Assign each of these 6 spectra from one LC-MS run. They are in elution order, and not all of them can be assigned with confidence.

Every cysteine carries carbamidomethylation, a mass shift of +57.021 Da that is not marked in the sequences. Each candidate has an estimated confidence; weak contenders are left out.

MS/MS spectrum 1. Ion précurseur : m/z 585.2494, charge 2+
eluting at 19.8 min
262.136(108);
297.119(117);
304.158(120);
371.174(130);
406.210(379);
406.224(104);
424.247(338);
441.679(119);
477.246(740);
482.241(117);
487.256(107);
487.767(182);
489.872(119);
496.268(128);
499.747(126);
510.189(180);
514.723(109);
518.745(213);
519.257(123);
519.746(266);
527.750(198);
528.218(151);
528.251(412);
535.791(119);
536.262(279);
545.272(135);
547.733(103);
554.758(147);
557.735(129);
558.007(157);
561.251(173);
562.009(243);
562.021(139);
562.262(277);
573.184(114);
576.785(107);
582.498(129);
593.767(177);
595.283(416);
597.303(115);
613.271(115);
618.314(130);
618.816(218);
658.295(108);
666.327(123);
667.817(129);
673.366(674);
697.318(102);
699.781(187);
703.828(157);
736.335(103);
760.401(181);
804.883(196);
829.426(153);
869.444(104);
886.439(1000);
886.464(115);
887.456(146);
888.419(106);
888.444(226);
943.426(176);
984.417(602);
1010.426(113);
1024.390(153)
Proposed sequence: GQGS(ph)SPVAMQK
Probability correct: 0.85
Next best: GQGSS(ph)PVAMQK (0.15)
The site of the modification is ambiguous.
Mods: phosphorylation on S4
Mass error: -9.0 ppm
Bond coverage: 5 of 10
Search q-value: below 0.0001
Precursor neutral mass: 1168.484 Da
Peak labels (first sequence): 406.210 [y3+]; 477.246 [y4+]; 536.262 [p-H3PO4++]; 547.733 [y10-H2O++]; 595.283 [b7-H3PO4+]; 673.366 [y6+]; 760.401 [y7+]; 829.426 [y8-H3PO4+]; 886.439 [y9-H3PO4+]; 984.417 [y9+]

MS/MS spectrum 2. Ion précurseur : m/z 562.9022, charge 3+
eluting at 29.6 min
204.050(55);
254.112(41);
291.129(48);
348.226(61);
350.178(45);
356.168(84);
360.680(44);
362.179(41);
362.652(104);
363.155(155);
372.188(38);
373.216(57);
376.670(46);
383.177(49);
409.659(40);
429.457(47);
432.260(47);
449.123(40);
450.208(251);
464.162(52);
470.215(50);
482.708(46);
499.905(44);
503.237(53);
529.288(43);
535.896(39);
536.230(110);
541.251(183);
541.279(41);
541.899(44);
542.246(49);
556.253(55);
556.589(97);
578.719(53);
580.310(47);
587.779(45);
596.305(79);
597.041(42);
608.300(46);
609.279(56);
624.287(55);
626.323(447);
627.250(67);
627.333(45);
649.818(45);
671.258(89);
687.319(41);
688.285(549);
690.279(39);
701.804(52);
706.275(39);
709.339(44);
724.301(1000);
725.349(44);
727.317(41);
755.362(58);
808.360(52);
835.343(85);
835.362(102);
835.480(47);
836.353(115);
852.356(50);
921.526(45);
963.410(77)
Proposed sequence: AHFNAM(ox)FQPSS(ph)PTR
Probability correct: 0.85
Next best: AHFNAM(ox)FQPS(ph)SPTR (0.10)
The site of the modification is ambiguous.
Mods: oxidation on M6 and phosphorylation on S11
Mass error: -10.3 ppm
Bond coverage: 9 of 13
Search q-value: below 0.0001
Precursor neutral mass: 1685.685 Da
Peak labels (first sequence): 356.168 [b3+]; 362.652 [y6++]; 373.216 [y3+]; 470.215 [b4+]; 541.251 [b5+]; 624.287 [b6-CH4SO+]; 626.323 [y6-H3PO4+]; 627.250 [y5+]; 671.258 [b6-NH3+]; 688.285 [b6+]; 706.275 [b12++]; 724.301 [y6+]; 835.343 [y7-NH3+]; 835.362 [b7+]; 852.356 [y7+]; 963.410 [b8+]

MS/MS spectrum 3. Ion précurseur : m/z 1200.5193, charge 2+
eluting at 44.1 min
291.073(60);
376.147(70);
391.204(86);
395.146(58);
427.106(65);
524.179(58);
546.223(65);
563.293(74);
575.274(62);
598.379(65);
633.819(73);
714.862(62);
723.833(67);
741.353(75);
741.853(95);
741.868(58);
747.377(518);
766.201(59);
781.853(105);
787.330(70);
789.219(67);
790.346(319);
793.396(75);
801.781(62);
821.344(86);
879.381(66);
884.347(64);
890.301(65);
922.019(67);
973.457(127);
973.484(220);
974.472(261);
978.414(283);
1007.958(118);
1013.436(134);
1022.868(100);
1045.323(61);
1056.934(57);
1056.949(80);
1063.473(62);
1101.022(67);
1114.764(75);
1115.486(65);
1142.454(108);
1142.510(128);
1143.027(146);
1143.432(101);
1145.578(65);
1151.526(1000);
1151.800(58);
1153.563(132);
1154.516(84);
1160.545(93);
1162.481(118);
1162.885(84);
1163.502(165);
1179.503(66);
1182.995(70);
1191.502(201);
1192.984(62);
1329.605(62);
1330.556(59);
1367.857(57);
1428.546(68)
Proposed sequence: TWSAPYDGERPS(ph)PEPSPFGSR
Probability correct: 0.90
Mods: phosphorylation on S12
Mass error: +0.9 ppm
Bond coverage: 6 of 20
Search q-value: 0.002
Precursor neutral mass: 2399.024 Da
Peak labels: 376.147 [int. PYD]; 563.293 [y5+]; 741.353 [y14-H3PO4++]; 741.853 [y14-H3PO4++ isotope]; 747.377 [y7+]; 790.346 [y14++]; 821.344 [b7+]; 1007.958 [y19-H3PO4++]; 1013.436 [y18++]; 1056.949 [y19++]; 1151.526 [p-H3PO4++]; 1163.502 [b10+]; 1191.502 [p-H2O++]

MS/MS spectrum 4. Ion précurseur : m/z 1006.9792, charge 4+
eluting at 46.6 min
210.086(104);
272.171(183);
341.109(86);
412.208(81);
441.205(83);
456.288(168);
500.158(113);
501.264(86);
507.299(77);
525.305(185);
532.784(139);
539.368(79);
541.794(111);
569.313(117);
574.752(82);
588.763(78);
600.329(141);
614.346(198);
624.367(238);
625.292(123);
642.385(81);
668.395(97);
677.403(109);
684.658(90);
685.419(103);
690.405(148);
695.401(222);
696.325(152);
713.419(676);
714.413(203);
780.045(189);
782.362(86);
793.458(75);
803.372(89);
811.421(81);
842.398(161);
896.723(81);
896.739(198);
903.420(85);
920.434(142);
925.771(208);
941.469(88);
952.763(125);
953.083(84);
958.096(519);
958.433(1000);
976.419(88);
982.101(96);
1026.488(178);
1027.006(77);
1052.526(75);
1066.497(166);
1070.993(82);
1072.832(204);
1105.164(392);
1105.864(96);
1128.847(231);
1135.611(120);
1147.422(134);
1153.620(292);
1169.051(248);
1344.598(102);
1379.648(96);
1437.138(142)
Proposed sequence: IVVGSSVAPGNTAPSPSS(ph)PTSPTSDATTSLEMNNPHAIPR
Probability correct: 0.35
Next best: IVVGSSVAPGNTAPS(ph)PSSPTSPTSDATTSLEMNNPHAIPR (0.10); IVVGSSVAPGNTAPSPS(ph)SPTSPTSDATTSLEMNNPHAIPR (0.05)
The site of the modification is ambiguous.
Precursor neutral mass: 4023.888 Da
Peak labels (first sequence): 272.171 [y2+]; 441.205 [int. PGNTA]; 456.288 [b5+]; 525.305 [b6-H2O+]; 624.367 [b7-H2O+]; 642.385 [b7+]; 684.658 [y19+++]; 685.419 [a8+]; 690.405 [y6+]; 695.401 [b8-H2O+]; 713.419 [b8+]; 896.739 [y25+++]; 958.096 [y27+++]; 958.433 [y27+++ isotope]; 1026.488 [y19++]; 1135.611 [b13-H2O+]; 1153.620 [b13+]; 1169.051 [y22++]; 1344.598 [y25++]

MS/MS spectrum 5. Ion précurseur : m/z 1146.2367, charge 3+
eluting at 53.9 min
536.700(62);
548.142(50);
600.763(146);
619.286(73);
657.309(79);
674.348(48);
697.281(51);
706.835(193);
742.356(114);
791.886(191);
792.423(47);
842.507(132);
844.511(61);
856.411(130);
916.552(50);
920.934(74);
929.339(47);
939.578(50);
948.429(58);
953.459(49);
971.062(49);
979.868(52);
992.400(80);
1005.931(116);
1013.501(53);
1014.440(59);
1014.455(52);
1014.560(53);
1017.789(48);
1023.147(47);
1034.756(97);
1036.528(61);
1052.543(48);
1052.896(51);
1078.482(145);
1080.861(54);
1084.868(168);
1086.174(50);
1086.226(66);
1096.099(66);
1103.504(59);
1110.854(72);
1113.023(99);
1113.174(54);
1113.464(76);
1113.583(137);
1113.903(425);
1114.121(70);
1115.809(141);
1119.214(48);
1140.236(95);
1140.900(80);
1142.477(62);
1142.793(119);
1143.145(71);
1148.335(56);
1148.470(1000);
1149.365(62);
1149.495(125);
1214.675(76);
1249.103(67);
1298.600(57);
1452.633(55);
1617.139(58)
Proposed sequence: S(ph)PGCRPLPSAGSPTPTTHEIVTVGDPLLSSGLR
Probability correct: 0.45
Precursor neutral mass: 3435.688 Da
Peak labels: 842.507 [y8+]; 1005.931 [b19++]; 1013.501 [b20-H3PO4++]; 1014.440 [b9-H2O+]; 1014.560 [y10+]; 1103.504 [b21-NH3++]; 1113.583 [p-H3PO4+++]; 1140.236 [p-H2O+++]; 1142.477 [b11-H2O+]; 1214.675 [y12+]; 1249.103 [b25-H3PO4++]

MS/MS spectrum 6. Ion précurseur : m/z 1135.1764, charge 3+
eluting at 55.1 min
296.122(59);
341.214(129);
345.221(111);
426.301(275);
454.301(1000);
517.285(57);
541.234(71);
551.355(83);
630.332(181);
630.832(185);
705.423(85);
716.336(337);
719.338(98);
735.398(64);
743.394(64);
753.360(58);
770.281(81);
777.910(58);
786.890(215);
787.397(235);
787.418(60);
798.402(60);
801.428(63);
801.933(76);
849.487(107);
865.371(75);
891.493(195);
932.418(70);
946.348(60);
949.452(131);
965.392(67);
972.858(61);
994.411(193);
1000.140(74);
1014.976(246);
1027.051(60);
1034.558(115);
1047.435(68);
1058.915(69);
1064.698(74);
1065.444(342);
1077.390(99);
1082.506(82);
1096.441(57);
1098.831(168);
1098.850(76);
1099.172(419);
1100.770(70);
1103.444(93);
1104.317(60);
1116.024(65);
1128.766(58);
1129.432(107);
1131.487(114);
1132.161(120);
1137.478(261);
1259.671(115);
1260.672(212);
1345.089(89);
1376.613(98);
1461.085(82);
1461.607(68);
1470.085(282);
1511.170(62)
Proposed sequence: IPS(ph)PLQPEM(ox)QGTPDDEPSEPEPSPSTLIYR
Probability correct: 0.60
Precursor neutral mass: 3402.507 Da
Peak labels: 517.285 [y9++]; 630.332 [y11++]; 630.832 [y11++ isotope]; 716.336 [b6+]; 735.398 [y6-NH3+]; 786.890 [y14++]; 787.397 [y14++ isotope]; 849.487 [y7+]; 1014.976 [y18++]; 1259.671 [y11+]

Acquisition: The biological source of the sample is Homo sapiens. Peptides were generated by digestion with trypsin. The instrument was autoflex.